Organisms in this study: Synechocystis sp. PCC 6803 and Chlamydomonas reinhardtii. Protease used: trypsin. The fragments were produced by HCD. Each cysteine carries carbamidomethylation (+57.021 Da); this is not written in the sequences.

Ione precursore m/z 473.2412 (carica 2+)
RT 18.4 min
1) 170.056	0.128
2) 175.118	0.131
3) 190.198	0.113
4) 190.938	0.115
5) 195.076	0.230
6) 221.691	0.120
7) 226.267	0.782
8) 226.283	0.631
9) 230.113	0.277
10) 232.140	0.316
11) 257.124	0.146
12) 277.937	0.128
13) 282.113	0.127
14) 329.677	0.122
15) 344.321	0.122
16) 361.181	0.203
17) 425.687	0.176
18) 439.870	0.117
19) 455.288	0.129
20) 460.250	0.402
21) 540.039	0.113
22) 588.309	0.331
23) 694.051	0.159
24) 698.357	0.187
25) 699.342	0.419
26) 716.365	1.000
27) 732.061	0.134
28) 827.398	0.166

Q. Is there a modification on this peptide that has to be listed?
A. None to report.

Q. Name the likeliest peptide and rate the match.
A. TQQQVEGR
Conf.: firm, 99%
Next best: none found

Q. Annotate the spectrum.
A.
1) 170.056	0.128 unassigned
2) 175.118	0.131 y1
3) 190.198	0.113 unassigned
4) 190.938	0.115 unassigned
5) 195.076	0.230 unassigned
6) 221.691	0.120 unassigned
7) 226.267	0.782 unassigned
8) 226.283	0.631 unassigned
9) 230.113	0.277 b2
10) 232.140	0.316 y2
11) 257.124	0.146 internal QQ
12) 277.937	0.128 unassigned
13) 282.113	0.127 unassigned
14) 329.677	0.122 unassigned
15) 344.321	0.122 unassigned
16) 361.181	0.203 y3
17) 425.687	0.176 unassigned
18) 439.870	0.117 unassigned
19) 455.288	0.129 unassigned
20) 460.250	0.402 y4
21) 540.039	0.113 unassigned
22) 588.309	0.331 y5
23) 694.051	0.159 unassigned
24) 698.357	0.187 y6-18
25) 699.342	0.419 y6-17
26) 716.365	1.000 y6
27) 732.061	0.134 unassigned
28) 827.398	0.166 y7-17